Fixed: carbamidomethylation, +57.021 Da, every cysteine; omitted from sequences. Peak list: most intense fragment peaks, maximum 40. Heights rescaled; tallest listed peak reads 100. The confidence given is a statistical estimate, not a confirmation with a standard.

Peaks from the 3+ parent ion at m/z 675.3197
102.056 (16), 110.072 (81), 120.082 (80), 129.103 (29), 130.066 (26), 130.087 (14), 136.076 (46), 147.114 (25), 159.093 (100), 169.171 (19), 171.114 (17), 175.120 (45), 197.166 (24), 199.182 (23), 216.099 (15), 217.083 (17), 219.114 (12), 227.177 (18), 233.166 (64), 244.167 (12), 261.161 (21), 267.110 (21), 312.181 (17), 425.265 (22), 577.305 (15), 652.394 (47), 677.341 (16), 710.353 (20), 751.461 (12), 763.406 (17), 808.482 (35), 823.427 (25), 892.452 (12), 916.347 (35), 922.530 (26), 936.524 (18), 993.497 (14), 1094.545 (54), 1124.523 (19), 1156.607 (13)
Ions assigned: y(1) +R at 175.120, y(2) +H at 312.181, y(3) +L at 425.265, y(5) +NL at 652.394, y(6) +V at 751.461, y(7) +G at 808.482, y(8) +N at 922.530, b(2) +HE at 267.110, b(8) at 916.347, y(4)-NH3^2 at 261.161, int LL-CO at 199.182, int LL at 227.177, imm(E) at 102.056, imm(H) at 110.072, imm(F) at 120.082, imm(W) at 159.093
Best candidate: HEN[Deamidated]FNSGEWNGVNLLHR
Probability: 0.50
Could also be: HENFN[Deamidated]SGEWNGVNLLHR (confidence 0.45)
Source protein: NADH-ubiquinone oxidoreductase 78 kDa subunit, mitochondrial (CAALFM_CR10140WA, A0A1D8PU51); Protein positions: 495-511; Observed mass: 2022.937 Da

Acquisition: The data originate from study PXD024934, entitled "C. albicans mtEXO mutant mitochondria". Sample from Candida albicans. Sample details: material: isolated mitochondria; extract: FASP trypsin digest. Proteins were proteolysed with trypsin. How were the spectra acquired? On LTQ Orbitrap Elite, using HCD.